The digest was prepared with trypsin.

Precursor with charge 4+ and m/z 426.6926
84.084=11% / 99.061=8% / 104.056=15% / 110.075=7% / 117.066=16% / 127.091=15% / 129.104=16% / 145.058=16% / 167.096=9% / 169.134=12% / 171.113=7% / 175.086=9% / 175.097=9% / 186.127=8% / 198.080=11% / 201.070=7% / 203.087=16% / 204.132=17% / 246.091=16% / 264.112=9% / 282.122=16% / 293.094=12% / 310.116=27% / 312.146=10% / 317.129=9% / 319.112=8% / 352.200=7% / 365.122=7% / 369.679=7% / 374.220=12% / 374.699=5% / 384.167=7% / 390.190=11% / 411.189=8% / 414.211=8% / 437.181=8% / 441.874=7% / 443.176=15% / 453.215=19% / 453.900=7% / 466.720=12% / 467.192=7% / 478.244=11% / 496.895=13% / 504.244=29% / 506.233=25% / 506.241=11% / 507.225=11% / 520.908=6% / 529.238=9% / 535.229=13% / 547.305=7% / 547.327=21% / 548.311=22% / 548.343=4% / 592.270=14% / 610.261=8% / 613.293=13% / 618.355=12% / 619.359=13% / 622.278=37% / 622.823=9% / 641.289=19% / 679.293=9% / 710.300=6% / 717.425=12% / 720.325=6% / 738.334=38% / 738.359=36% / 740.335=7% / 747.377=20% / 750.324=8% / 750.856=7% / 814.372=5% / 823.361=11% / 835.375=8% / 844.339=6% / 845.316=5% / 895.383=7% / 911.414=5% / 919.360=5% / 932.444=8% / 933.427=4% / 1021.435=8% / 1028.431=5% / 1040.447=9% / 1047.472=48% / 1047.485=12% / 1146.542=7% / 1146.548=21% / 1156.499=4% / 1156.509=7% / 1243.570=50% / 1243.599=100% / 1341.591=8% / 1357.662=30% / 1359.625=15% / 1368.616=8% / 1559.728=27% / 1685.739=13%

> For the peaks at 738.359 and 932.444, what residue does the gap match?
Difference 194.085, in line with histidine (H) with carbamidomethylation (residue mass 194.080).

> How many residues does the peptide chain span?
Residue count: 17.

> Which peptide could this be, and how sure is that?
GSAMNPVDH[Carbamidomethyl]PHGGGEGK (0.85) or something else (0.15)

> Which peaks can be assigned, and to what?
mz,ion
104.056,imm. M
117.066,a2
129.104,y1-H2O
145.058,b2
204.132,y2
312.146,y7-H2O++
317.129,AMN internal
369.679,y8++
443.176,b5-H2O
453.215,y13+++
466.720,y9++
496.895,y14+++
504.244,y6
506.241,PVDH[Carbamidomethyl] internal
535.229,PHGGGE internal
613.293,y12-H2O++
641.289,y7
738.359,y8
932.444,y9
1047.472,y10
1146.542,y11
1243.570,y12
1559.728,y15

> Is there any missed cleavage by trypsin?
None present.

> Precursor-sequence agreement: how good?
That is an error of -4.0 ppm, since the calculated m/z is 426.6943.

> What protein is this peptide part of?
Large ribosomal subunit protein uL2 (rplB, P56030, Helicobacter pylori), residues 223 to 239.

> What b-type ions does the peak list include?
b2.